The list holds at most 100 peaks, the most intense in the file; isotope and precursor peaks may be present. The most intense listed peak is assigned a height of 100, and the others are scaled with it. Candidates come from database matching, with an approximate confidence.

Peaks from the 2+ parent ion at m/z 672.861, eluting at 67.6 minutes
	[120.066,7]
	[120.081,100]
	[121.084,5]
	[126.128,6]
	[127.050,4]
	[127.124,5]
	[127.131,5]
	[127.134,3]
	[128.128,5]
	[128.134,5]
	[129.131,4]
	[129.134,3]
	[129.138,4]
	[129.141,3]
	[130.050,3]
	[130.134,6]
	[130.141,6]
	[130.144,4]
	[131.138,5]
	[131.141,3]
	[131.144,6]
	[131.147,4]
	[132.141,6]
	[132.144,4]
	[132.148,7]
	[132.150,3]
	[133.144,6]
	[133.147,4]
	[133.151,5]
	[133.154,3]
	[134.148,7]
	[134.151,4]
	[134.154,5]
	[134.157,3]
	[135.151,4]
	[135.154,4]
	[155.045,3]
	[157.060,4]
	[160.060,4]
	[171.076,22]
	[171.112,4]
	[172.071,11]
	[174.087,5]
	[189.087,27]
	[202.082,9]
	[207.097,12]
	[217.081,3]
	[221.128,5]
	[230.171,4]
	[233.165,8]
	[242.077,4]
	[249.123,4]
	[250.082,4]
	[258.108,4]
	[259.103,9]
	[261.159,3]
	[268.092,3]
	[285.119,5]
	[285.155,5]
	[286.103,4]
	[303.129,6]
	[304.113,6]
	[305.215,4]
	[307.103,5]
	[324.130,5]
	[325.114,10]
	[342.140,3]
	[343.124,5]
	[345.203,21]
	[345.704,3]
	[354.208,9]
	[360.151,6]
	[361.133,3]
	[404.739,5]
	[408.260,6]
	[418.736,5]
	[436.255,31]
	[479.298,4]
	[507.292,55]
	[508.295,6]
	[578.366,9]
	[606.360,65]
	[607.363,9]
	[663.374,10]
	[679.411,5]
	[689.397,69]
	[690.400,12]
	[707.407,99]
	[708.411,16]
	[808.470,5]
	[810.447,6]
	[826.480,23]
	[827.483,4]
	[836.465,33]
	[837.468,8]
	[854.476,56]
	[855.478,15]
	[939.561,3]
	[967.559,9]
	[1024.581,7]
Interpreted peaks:
  120.081 imm F
  707.407 b4
  689.397 b4-H2O
  606.360 b3
  854.476 b5
  507.292 b2
  836.465 b5-H2O
  436.255 b1
  189.087 y2-H2O
  826.480 a5
  708.411 b4 M+1
  855.478 b5 M+1
  207.097 y2
  690.400 b4-H2O M+1
  172.071 int(GN)
  967.559 b6
  202.082 int(NS)
  607.363 b3 M+1
  578.366 a3
  259.103 int(GNS)
  233.165 int(FI-CO)
  837.468 b5-H2O M+1
  132.148 reporter ion
  1024.581 b7
  120.066 y1
  134.148 reporter ion
  303.129 y3-H2O
  133.144 reporter ion
  360.151 y4-H2O
  131.144 reporter ion
  126.128 reporter ion
  130.141 reporter ion
  508.295 b2 M+1
  132.141 reporter ion
  130.134 reporter ion
  304.113 y3-NH3
  408.260 a1
  128.134 reporter ion
  133.151 reporter ion
  174.087 int(NS-CO)
  221.128 int(TF-CO)
  128.128 reporter ion
  127.124 reporter ion
  127.131 reporter ion
  121.084 imm F M+1
  679.411 a4
  134.154 reporter ion
  285.155 int(IGN)
  131.138 reporter ion
  129.138 reporter ion
  827.483 a5 M+1
  130.144 reporter ion
  129.131 reporter ion
  132.144 reporter ion
  305.215 tag ion
  135.154 reporter ion
  133.147 reporter ion
  249.123 int(TF)
  479.298 a2
  131.147 reporter ion
  171.112 int(AV)
  135.151 reporter ion
  134.151 reporter ion
  129.141 reporter ion
  129.134 reporter ion
  131.141 reporter ion
  127.134 reporter ion
  134.157 reporter ion
  361.133 y4-NH3
  133.154 reporter ion
  132.150 reporter ion
  261.159 int(FI)
  939.561 a6
Assignment: [TMTpro]-MAVTFIGNST
P(correct): 99%
Molecular formula: C53[13C]7H98N12[15N]2O18S
Bond coverage: 9 of 9
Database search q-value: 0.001
Source protein: Tubulin beta chain (TUBB, P07437)
Organism: Homo sapiens
Neutral mass: 1343.707 Da
Specificity: one end was not made by the enzyme
Residues the ladder does not order: none

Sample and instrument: Origin (species): Homo sapiens. Sample conditions: material: cells. The enzyme used for digestion was trypsin. The technique used to fragment the peptides was HCD.